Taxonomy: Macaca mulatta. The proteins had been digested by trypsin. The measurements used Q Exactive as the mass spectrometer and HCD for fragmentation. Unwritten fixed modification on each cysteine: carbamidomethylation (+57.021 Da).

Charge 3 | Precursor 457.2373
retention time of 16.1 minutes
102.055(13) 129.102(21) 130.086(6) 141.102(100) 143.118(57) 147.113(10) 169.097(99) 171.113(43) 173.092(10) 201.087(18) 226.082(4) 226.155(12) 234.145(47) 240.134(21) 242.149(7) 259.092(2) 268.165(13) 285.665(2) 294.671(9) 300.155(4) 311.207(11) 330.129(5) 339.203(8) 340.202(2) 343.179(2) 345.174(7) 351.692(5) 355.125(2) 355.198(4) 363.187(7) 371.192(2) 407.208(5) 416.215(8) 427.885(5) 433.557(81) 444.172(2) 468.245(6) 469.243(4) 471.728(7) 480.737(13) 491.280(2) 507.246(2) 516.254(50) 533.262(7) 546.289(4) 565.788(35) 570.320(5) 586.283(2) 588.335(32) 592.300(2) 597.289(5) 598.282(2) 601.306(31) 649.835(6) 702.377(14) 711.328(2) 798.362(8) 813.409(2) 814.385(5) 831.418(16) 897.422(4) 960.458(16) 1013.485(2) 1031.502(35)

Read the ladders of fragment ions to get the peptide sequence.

The precursor sits at m/z 457.2373 with charge 3+, so the neutral mass is 1368.690 Da.

The y series is read from the C-terminus and starts from water plus a proton (19.018):
y1 147.113: +128.095 = K
y2 234.145: +87.032 = S
y3 363.187: +129.042 = E
y4 491.280: +128.093 = K
y5 588.335: +97.055 = P
y6 702.377: +114.042 = N
y7 831.418: +129.041 = E
y8 960.458: +129.040 = E
y9 1031.502: +71.044 = A
Mass difference, last y ion to MH+: 338.20 = a stretch of undetermined residues

The b series goes from the N-terminus, and its starting value is a proton (1.007):
b2 169.097: +168.090 = a gap that fits A + P (order open)
b3 240.134: +71.037 = A
b4 339.203: +99.069 = V

Partial sequence: [gap 168.090]AVAEENPKESK.

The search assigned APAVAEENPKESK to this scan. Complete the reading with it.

Gap 168.090 -> AP (168.090)
Its calculated mass is 1368.689 Da, and the precursor gives 1368.690.

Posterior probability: 0.99
Identified fragments:
m/z 147.11: y1
m/z 234.15: y2
m/z 363.19: y3
m/z 491.28: y4
m/z 588.34: y5
m/z 294.67: y5++
m/z 702.38: y6
m/z 351.69: y6++
m/z 831.42: y7
m/z 416.22: y7++
m/z 960.46: y8
m/z 480.74: y8++
m/z 1031.50: y9
m/z 516.25: y9++
m/z 565.79: y10++
m/z 601.31: y11++
m/z 649.84: y12++
m/z 433.56: y12+++
m/z 169.10: b2
m/z 240.13: b3
m/z 339.20: b4
m/z 129.10: y1-H2O
m/z 130.09: y1-NH3
m/z 345.17: y3-H2O
m/z 173.09: y3-H2O++
m/z 570.32: y5-H2O
m/z 285.67: y5-H2O++
m/z 343.18: y6-NH3++
m/z 813.41: y7-H2O
m/z 407.21: y7-H2O++
m/z 471.73: y8-H2O++
m/z 1013.49: y9-H2O
m/z 507.25: y9-H2O++
m/z 592.30: y11-H2O++
m/z 141.10: a2
m/z 311.21: a4
m/z 143.12: int. AV-CO
m/z 171.11: int. AV
m/z 201.09: int. AE
m/z 226.16: int. PK
m/z 242.15: int. AVA
m/z 259.09: int. EE
m/z 268.17: int. PAV
m/z 300.16: int. VAE
m/z 330.13: int. AEE
m/z 355.20: int. PKE
m/z 371.19: int. AVAE
m/z 444.17: int. AEEN
m/z 468.25: int. PAVAE
m/z 469.24: int. ENPK
m/z 597.29: int. PAVAEE
m/z 102.06: imm(E)